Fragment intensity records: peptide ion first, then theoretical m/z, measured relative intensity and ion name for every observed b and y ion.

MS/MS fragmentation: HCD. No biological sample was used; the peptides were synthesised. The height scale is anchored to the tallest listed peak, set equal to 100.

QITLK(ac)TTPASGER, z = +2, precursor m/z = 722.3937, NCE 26
175.119(4.0) (y1)
242.150(20.0) (b2)
343.198(13.0) (b3)
361.183(3.0) (y3)
448.215(5.0) (y4)
456.282(11.0) (b4)
494.757(12.0) (y9²⁺)
519.252(2.0) (y5)
551.299(9.0) (y10²⁺)
601.822(13.0) (y11²⁺)
616.305(57.0) (y6)
626.387(7.0) (b5)
658.364(2.0) (y12²⁺)
717.353(40.0) (y7)
727.435(3.0) (b6)
818.400(100.0) (y8)
828.483(2.0) (b7)
988.506(56.0) (y9)
1101.590(24.0) (y10)
1202.638(68.0) (y11)
1315.722(1.0) (y12)

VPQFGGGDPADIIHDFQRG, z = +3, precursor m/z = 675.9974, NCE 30
197.128(30.0) (b2)
232.140(4.0) (y2)
325.187(36.0) (b3)
360.199(4.0) (y3)
380.180(28.0) (y6²⁺)
436.722(9.0) (y7²⁺)
472.255(9.0) (b4)
493.264(7.0) (y8²⁺)
507.267(23.0) (y4)
529.277(3.0) (b5)
550.778(8.0) (y9²⁺)
586.298(5.0) (b6)
622.294(30.0) (y5)
634.823(100.0) (y11²⁺)
692.336(4.0) (y12²⁺)
720.847(9.0) (y13²⁺)
749.358(17.0) (y14²⁺)
758.347(15.0) (b8)
759.353(71.0) (y6)
760.362(24.0) (b15²⁺)
777.868(44.0) (y15²⁺)
851.403(59.0) (y16²⁺)
872.437(29.0) (y7)
915.432(13.0) (y17²⁺)
985.521(12.0) (y8)
1041.464(10.0) (b11)
1100.548(8.0) (y9)
1154.548(4.0) (b12)
1268.638(11.0) (y11)

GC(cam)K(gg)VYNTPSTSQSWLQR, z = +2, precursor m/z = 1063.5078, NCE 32
175.119(7.0) (y1)
218.059(3.0) (b2)
303.178(5.0) (y2)
460.197(24.0) (b3)
559.266(14.0) (b4)
689.373(7.0) (y5)
722.329(9.0) (b5)
904.464(10.0) (y7)
937.420(4.0) (b7)
1005.511(5.0) (y8)
1092.543(4.0) (y9)
1189.596(100.0) (y10)
1290.644(25.0) (y11)
1404.687(32.0) (y12)
1567.750(44.0) (y13)
1666.818(9.0) (y14)

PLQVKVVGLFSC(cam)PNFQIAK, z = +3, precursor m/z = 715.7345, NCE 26
147.113(6.0) (y1)
211.144(9.0) (b2)
218.150(5.0) (y2)
331.234(4.0) (y3)
339.203(10.0) (b3)
382.755(2.0) (b7²⁺)
409.232(23.0) (y7²⁺)
411.266(3.0) (b8²⁺)
438.271(8.0) (b4)
459.293(3.0) (y4)
467.808(6.0) (b9²⁺)
489.247(16.0) (y8²⁺)
532.763(4.0) (y9²⁺)
541.342(11.0) (b10²⁺)
566.366(4.0) (b5)
584.858(9.0) (b11²⁺)
606.298(6.0) (y10²⁺)
606.361(4.0) (y5)
664.873(6.0) (b12²⁺)
665.434(5.0) (b6)
720.404(4.0) (y6)
740.884(2.0) (y13²⁺)
764.503(5.0) (b7)
770.421(3.0) (b14²⁺)
817.457(100.0) (y7)
821.524(3.0) (b8)
843.955(3.0) (b15²⁺)
854.466(2.0) (y15²⁺)
904.000(3.0) (y16²⁺)
934.608(12.0) (b9)
964.527(3.0) (b17²⁺)
968.030(14.0) (y17²⁺)
977.487(19.0) (y8)
1024.572(5.0) (y18²⁺)
1064.519(32.0) (y9)
1081.677(10.0) (b10)
1168.709(10.0) (b11)
1211.588(11.0) (y10)
1328.740(4.0) (b12)
1381.693(3.0) (y12)

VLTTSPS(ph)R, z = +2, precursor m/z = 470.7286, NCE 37
175.119(38.0) (y1)
213.160(100.0) (b2)
314.207(10.0) (b3)
439.170(4.0) (y3)
526.202(9.0) (y4)
627.250(9.0) (y5)
728.297(27.0) (y6)
841.382(3.0) (y7)

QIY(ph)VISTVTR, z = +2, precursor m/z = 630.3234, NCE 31
175.119(11.0) (y1)
242.150(14.0) (b2)
276.167(9.0) (y2)
375.235(9.0) (y3)
476.283(17.0) (y4)
485.180(4.0) (b3)
563.315(100.0) (y5)
566.294(5.0) (y9²⁺)
584.248(3.0) (b4)
676.399(72.0) (y6)
775.467(32.0) (y7)
984.480(1.0) (b8)
1018.497(59.0) (y8)

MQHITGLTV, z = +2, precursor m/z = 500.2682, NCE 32
110.071(15.0) (immonium H)
118.086(55.0) (y1)
219.134(100.0) (y2)
260.106(8.0) (b2)
391.205(4.0) (b7²⁺)
397.165(62.0) (b3)
441.729(4.0) (b8²⁺)
510.249(31.0) (b4)
611.297(18.0) (b5)
668.318(57.0) (b6)
740.430(2.0) (y7)
781.403(62.0) (b7)
882.450(13.0) (b8)

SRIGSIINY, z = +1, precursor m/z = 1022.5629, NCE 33
244.140(38.5) (b2)
296.124(29.2) (y2)
357.224(19.8) (b3)
409.208(20.8) (y3)
501.278(18.8) (b5)
614.362(20.8) (b6)
727.446(36.5) (b7)
841.489(100.0) (b8)
935.531(12.5) (y8)

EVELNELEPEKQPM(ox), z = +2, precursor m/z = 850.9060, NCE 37
166.053(27.0) (y1)
229.118(40.0) (b2)
263.106(100.0) (y2)
358.161(46.0) (b3)
391.165(5.0) (y3)
471.245(10.0) (b4)
519.260(9.0) (y4)
585.288(4.0) (b5)
714.330(5.0) (b6)
745.355(26.0) (y6)
827.415(2.0) (b7)
874.398(2.0) (y7)
987.482(2.0) (y8)
1116.524(1.0) (y9)
1230.567(2.0) (y10)

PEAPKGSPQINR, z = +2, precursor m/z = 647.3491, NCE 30
175.119(12.0) (y1)
227.103(58.0) (b2)
289.162(2.0) (y2)
298.140(78.0) (b3)
395.193(3.0) (b4)
450.257(18.0) (y8²⁺)
498.783(86.0) (y9²⁺)
523.287(7.0) (b5)
534.301(92.0) (y10²⁺)
598.823(18.0) (y11²⁺)
627.357(28.0) (y5)
667.341(10.0) (b7)
714.389(9.0) (y6)
771.411(62.0) (y7)
899.506(15.0) (y8)
996.559(100.0) (y9)
1067.596(16.0) (y10)
1196.638(3.0) (y11)

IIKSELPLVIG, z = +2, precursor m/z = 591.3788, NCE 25
189.123(40.0) (y2)
227.175(5.0) (b2)
288.192(4.0) (y3)
391.245(10.0) (b7²⁺)
447.787(17.0) (b8²⁺)
497.321(42.0) (b9²⁺)
498.329(10.0) (y5)
553.863(6.0) (b10²⁺)
571.345(3.0) (b5)
611.413(1.0) (y6)
684.429(15.0) (b6)
781.482(2.0) (b7)
894.566(42.0) (b8)
955.582(8.0) (y9)
993.634(100.0) (b9)